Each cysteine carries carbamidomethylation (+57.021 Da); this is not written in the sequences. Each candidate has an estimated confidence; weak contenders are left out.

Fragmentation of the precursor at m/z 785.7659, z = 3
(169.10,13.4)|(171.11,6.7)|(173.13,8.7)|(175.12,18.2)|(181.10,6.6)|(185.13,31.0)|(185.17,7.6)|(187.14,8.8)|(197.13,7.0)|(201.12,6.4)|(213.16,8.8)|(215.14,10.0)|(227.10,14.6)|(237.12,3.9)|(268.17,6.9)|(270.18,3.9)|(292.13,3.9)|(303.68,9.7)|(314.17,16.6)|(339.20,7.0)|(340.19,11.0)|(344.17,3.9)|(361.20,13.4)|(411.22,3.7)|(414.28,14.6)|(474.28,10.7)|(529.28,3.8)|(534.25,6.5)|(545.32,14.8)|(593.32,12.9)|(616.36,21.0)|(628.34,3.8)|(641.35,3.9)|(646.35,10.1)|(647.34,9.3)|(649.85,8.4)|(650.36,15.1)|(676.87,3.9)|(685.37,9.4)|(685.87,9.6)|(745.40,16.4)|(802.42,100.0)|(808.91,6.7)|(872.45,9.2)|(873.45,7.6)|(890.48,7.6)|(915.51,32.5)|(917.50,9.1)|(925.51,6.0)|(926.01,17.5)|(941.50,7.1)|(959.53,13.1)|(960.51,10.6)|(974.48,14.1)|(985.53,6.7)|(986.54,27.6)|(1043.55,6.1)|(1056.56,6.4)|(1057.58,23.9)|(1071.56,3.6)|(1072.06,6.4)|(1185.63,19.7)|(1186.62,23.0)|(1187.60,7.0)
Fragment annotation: 175.12 y1, 361.20 y2, 474.28 y3, 545.32 y4, 616.36 y5, 745.40 y6, 802.42 y7, 915.51 y8, 986.54 y9, 1057.58 y10, 650.36 y12^2+, 185.13 b2, 314.17 b3, 411.22 b4, 959.53 b9, 1056.56 b10, 1185.63 b11, 593.32 b11^2+, 649.85 b12^2+, 685.37 b13^2+, 941.50 b19^2+, 344.17 y2-NH3, 641.35 b12-NH3^2+, 676.87 b13-NH3^2+, 171.11 internal LG, 227.10 internal EP, 340.19 internal PEL, 646.35 internal PFKATT, 685.87 b13^2+ isotope, 1186.62 b11 isotope
Peptide call: IAEPFKATTPELAALGEAALWR (about even, 50%); or IAEPFKATTPELAAIGEAALWR (about even, 50%)
Leucine and isoleucine cannot be told apart here.
Precursor neutral mass: 2354.276 Da

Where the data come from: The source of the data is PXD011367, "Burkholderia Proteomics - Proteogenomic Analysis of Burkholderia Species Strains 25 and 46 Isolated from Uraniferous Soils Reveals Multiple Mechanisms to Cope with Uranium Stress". The biological source of the sample is Burkholderia sp. H5.7(2011). Sample details: strain: SRS-46; genome: SAMN08567954; material: cells; treatment: untreated (no uranium); dose: 0 µM uranium; time: 1 day; medium: 4 M medium with 0.04% yeast extract. enzyme=trypsin. Note that the instrument was Q Exactive.